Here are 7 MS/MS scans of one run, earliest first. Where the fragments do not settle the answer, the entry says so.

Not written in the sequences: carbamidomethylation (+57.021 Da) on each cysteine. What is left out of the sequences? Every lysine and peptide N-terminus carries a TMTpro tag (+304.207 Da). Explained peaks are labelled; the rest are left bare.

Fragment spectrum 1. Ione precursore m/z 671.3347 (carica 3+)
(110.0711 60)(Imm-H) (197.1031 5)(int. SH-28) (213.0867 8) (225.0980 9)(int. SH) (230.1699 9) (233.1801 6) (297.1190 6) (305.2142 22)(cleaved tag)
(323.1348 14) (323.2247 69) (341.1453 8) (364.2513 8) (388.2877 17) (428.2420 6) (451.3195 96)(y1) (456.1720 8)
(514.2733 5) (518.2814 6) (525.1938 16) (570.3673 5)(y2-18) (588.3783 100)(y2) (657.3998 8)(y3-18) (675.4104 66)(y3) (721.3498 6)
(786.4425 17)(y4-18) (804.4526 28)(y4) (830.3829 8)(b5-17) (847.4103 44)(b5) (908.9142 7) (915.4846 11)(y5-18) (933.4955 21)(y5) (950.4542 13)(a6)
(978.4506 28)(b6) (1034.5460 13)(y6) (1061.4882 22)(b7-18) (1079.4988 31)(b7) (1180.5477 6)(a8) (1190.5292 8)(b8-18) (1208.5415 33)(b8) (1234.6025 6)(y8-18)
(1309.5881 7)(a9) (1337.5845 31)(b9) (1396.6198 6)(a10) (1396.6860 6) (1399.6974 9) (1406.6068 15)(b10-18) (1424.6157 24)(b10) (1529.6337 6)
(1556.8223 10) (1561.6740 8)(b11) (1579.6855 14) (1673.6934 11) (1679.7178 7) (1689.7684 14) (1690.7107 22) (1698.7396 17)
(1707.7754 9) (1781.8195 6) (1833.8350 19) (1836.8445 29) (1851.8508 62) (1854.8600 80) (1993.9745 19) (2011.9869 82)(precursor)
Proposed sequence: Q[Ammonia-loss]TQDSMTEESHK
Conf.: 35%
Lower-ranked matches: QTQ[Ammonia-loss]DSMTEESHK (confidence 35%)
Same sequence; the site is what is uncertain.
Neutral mass: 2010.982 Da

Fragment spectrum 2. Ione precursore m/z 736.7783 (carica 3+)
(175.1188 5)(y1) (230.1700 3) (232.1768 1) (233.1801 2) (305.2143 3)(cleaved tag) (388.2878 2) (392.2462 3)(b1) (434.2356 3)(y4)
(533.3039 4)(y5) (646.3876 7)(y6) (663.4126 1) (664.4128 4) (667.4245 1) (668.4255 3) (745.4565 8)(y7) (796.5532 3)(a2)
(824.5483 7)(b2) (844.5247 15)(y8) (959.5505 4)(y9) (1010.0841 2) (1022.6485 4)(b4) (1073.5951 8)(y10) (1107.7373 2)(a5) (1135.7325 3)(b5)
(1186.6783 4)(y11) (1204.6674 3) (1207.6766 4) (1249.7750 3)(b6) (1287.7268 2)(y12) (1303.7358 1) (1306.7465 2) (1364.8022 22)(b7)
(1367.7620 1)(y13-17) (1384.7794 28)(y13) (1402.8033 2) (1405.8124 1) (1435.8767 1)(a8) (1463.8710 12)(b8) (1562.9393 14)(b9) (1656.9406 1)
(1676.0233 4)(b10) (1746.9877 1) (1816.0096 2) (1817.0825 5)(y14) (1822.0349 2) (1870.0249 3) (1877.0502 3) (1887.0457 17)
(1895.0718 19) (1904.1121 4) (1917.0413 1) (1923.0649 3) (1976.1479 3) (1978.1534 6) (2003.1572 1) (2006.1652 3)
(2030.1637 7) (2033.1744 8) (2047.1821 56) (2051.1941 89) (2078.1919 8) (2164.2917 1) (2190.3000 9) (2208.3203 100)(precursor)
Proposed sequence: SKPTLNDVVIVSATR
Conf.: 99%
Protein: Acetyl-CoA acetyltransferase, mitochondrial (Acat1, P17764) | Species: Rattus norvegicus | Neutral mass: 2207.313 Da | Termini: one end was not made by the enzyme | Residues whose order the peaks leave open: S12-T14

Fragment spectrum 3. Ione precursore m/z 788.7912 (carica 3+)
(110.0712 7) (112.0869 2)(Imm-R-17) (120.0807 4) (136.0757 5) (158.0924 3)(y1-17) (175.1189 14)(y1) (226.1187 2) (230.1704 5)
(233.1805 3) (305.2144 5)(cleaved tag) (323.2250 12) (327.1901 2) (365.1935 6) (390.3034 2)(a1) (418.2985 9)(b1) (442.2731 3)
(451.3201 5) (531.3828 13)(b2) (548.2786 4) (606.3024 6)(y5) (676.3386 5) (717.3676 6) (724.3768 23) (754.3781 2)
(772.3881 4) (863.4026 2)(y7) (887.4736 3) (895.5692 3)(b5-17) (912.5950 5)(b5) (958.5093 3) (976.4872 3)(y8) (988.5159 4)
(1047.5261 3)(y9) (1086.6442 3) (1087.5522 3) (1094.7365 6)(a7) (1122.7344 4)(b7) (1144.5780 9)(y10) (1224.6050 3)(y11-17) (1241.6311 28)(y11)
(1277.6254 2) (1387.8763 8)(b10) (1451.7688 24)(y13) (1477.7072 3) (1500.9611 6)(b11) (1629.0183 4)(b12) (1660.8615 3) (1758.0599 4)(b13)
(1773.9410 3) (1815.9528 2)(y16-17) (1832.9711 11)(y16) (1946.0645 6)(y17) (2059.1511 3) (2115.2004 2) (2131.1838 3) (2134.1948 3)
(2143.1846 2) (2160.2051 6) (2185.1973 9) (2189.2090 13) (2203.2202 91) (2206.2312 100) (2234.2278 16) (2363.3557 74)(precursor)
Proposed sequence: LLPQRPLPPALQETCAVR selected as M+1
Conf.: 99%
Protein: RING finger protein 112 (Rnf112, O70418) | Species: Rattus norvegicus | Neutral mass: 2363.352 Da (M+1 peak) | Residues whose order the peaks leave open: P3-R5, P6-L7, T14-V17

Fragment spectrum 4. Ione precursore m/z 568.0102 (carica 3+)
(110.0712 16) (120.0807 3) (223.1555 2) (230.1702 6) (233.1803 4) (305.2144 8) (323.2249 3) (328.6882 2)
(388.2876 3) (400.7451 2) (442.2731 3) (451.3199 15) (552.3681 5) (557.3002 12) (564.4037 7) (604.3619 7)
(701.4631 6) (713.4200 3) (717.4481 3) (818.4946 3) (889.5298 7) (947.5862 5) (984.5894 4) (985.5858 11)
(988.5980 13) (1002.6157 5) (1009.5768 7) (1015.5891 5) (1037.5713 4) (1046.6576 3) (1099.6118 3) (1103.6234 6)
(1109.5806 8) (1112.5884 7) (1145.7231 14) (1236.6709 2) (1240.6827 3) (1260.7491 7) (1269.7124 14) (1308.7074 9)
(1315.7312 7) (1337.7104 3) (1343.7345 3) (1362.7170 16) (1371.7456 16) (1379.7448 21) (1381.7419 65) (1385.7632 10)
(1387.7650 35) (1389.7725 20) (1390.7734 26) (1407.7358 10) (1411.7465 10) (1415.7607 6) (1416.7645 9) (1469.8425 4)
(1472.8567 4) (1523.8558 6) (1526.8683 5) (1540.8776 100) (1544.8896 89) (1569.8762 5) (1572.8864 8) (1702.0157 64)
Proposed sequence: not identified
Neutral mass: 1701.009 Da

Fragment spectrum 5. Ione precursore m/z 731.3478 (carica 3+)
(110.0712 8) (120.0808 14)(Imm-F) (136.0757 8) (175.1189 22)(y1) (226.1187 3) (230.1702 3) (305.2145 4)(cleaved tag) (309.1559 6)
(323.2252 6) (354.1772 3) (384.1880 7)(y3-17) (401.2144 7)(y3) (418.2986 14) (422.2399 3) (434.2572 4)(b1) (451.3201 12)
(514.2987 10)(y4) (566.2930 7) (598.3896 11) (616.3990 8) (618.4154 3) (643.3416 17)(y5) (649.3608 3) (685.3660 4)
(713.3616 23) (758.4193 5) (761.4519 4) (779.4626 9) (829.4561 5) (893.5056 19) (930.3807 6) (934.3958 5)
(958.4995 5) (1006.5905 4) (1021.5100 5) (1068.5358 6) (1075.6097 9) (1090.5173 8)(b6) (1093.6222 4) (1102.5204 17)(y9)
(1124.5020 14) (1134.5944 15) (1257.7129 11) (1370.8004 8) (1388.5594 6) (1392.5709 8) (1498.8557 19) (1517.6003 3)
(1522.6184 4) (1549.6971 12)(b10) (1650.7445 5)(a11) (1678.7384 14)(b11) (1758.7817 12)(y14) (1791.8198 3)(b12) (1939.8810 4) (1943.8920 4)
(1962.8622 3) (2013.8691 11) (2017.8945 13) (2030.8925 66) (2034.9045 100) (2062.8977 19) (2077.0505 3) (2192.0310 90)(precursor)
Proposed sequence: EVCFIDIACDEIPER and a sodium ion in place of a proton (+21.982 Da), position not fixed by the fragments
Conf.: 40%
Neutral mass: 2191.022 Da

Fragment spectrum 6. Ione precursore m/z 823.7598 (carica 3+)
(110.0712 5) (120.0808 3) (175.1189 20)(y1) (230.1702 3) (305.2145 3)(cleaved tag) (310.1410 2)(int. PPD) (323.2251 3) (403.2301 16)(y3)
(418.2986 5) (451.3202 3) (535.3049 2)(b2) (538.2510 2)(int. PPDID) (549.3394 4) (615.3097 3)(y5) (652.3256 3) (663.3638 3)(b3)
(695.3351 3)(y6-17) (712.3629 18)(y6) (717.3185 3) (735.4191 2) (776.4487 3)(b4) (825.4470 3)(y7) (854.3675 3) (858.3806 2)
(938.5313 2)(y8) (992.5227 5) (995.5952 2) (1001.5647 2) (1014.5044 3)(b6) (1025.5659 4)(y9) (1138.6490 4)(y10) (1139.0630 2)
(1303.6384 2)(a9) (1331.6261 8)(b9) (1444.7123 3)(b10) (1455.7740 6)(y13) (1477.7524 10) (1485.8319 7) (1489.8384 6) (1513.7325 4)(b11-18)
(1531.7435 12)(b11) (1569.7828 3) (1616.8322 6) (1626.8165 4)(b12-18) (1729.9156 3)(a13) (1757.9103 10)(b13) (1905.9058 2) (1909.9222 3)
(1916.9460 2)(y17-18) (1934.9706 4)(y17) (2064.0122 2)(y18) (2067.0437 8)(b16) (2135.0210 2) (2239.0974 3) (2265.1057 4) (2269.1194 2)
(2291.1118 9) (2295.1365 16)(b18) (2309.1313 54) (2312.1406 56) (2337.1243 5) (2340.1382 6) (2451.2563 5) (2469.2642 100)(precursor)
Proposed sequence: TEQLTDSTEISLLPPDIDR plus a sodium ion in place of a proton (+21.982 Da), site not determined
Conf.: 90%
Protein: Glycerol-3-phosphate dehydrogenase, mitochondrial (Gpd2, P35571) | Species: Rattus norvegicus | Neutral mass: 2468.258 Da

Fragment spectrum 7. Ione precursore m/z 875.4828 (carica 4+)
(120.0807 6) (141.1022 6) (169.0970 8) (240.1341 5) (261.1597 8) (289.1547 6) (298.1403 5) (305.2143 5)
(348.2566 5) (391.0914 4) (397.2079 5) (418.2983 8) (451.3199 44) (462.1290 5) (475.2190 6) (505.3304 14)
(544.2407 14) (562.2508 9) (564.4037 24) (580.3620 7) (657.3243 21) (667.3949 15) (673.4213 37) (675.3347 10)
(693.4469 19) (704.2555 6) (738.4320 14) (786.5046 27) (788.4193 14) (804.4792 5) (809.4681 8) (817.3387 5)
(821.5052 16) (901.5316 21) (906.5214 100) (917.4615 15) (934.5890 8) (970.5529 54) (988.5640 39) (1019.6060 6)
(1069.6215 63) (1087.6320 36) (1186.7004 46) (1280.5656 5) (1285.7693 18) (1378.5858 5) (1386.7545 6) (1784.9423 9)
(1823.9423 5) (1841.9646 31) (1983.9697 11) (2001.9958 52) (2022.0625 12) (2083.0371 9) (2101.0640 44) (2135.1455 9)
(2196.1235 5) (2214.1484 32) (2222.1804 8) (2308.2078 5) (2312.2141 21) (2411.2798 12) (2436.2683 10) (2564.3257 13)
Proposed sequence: no confident match
Neutral mass: 3497.902 Da

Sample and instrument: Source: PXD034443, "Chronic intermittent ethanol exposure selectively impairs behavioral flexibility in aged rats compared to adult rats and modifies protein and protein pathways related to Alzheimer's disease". Derived from Rattus norvegicus. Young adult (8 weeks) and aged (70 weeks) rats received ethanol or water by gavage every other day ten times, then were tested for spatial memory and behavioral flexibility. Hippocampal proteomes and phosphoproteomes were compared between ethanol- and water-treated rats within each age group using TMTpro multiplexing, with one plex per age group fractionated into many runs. Sample conditions: material: hippocampus; time: aged (70 weeks old at start); tmt mix: ethanol gavage and water gavage rats; fraction: 14. Proteolytic enzyme: trypsin. The measurements were made on Q Exactive HF.